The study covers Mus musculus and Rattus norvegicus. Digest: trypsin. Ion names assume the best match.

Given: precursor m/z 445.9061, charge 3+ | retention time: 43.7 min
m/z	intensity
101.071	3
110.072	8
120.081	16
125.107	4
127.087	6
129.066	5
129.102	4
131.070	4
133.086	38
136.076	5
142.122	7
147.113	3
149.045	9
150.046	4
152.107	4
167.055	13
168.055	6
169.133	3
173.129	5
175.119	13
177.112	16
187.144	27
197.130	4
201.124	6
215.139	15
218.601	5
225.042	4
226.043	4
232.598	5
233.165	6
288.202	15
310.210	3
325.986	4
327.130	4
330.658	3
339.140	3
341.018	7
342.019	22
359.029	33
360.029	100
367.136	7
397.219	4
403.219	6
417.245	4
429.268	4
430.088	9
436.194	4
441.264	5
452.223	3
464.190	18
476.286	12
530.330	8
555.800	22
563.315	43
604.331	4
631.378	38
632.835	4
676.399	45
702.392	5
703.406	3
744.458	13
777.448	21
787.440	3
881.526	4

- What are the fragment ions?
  [(101.071, "a2"), (110.072, "imm H"), (129.066, "b2"), (175.119, "y1"), (288.202, "y2"), (403.219, "y11^3"), (417.245, "y3"), (441.264, "y7^2"), (530.330, "y4"), (555.800, "y10^2"), (604.331, "y11^2"), (631.378, "y5"), (632.835, "y12^2"), (744.458, "y6"), (881.526, "y7")]

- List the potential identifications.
  AGPGGDHITLELR
Chance of being right: 0.99